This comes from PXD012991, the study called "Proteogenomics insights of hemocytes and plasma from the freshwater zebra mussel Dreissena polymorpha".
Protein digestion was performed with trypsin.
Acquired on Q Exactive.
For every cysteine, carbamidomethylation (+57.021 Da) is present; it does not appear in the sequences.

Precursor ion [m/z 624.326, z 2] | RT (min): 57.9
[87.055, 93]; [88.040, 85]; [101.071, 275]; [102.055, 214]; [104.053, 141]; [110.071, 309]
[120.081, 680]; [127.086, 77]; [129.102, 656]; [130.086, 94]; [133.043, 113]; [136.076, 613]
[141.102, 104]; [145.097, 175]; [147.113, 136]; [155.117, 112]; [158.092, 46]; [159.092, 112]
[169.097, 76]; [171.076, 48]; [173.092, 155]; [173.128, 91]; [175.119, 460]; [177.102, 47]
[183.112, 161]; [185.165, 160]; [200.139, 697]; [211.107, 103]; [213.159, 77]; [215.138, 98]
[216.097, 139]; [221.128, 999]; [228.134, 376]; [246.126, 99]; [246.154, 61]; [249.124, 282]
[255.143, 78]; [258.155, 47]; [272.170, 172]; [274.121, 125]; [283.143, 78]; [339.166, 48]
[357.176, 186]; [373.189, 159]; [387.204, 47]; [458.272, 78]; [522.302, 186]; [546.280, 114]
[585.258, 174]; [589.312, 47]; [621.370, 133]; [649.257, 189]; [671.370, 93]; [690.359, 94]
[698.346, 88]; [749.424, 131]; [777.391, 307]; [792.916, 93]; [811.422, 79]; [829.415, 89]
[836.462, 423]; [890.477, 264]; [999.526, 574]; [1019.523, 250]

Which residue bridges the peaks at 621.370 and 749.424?
Difference 128.054, in line with glutamine (Q) (residue mass 128.059).

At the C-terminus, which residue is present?
Arginine, symbol R.

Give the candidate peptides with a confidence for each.
#1 TFYSQVYLAR - firm, 99%

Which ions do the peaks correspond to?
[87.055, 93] unknown; [88.040, 85] unknown; [101.071, 275] Imm-Q; [102.055, 214] unknown; [104.053, 141] unknown; [110.071, 309] unknown
[120.081, 680] Imm-F; [127.086, 77] unknown; [129.102, 656] unknown; [130.086, 94] unknown; [133.043, 113] unknown; [136.076, 613] Imm-Y
[141.102, 104] unknown; [145.097, 175] unknown; [147.113, 136] unknown; [155.117, 112] unknown; [158.092, 46] y1-NH3+; [159.092, 112] unknown
[169.097, 76] unknown; [171.076, 48] unknown; [173.092, 155] unknown; [173.128, 91] unknown; [175.119, 460] y1+; [177.102, 47] unknown
[183.112, 161] unknown; [185.165, 160] unknown; [200.139, 697] unknown; [211.107, 103] unknown; [213.159, 77] unknown; [215.138, 98] unknown
[216.097, 139] unknown; [221.128, 999] a2+; [228.134, 376] unknown; [246.126, 99] unknown; [246.154, 61] y2+; [249.124, 282] b2+
[255.143, 78] unknown; [258.155, 47] unknown; [272.170, 172] unknown; [274.121, 125] unknown; [283.143, 78] unknown; [339.166, 48] unknown
[357.176, 186] unknown; [373.189, 159] unknown; [387.204, 47] unknown; [458.272, 78] unknown; [522.302, 186] y4+; [546.280, 114] unknown
[585.258, 174] unknown; [589.312, 47] unknown; [621.370, 133] y5+; [649.257, 189] unknown; [671.370, 93] unknown; [690.359, 94] unknown
[698.346, 88] unknown; [749.424, 131] y6+; [777.391, 307] unknown; [792.916, 93] unknown; [811.422, 79] unknown; [829.415, 89] unknown
[836.462, 423] y7+; [890.477, 264] unknown; [999.526, 574] y8+; [1019.523, 250] unknown